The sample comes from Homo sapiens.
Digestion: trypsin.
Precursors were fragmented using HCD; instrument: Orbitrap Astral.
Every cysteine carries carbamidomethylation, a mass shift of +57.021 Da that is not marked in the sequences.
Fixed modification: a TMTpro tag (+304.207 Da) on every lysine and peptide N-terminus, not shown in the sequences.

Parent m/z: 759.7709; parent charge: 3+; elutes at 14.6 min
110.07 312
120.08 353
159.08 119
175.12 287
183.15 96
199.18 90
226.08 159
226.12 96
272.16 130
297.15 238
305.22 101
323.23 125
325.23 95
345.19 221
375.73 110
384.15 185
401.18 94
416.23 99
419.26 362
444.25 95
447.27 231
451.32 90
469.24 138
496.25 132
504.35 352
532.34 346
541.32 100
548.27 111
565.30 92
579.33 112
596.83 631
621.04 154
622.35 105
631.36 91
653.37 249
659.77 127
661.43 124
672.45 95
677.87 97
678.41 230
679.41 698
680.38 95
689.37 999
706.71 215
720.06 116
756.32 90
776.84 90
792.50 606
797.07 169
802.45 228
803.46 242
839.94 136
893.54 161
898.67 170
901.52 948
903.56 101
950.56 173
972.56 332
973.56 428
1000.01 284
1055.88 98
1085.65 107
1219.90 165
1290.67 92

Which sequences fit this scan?
NLFLTGNQLAVLPAGAFAR, 0.99

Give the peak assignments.
ion	m/z
Imm-F	120.08
y1	175.12
PAG internal	226.12
LTG internal	272.16
PAGA internal	297.15
whole tag	305.22
y7++	345.19
TGNQ internal	401.18
b1	419.26
a2	504.35
b2	532.34
b3	679.41
y7	689.37
b4	792.50
y8	802.45
b5	893.54
y9	901.52
b6	950.56
y10	972.56
y11	1085.65

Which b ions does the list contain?
b1, b2, b3, b4, b5 and b6.

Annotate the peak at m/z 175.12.
m/z 175.12: y1, the last residue (R), charge 1+.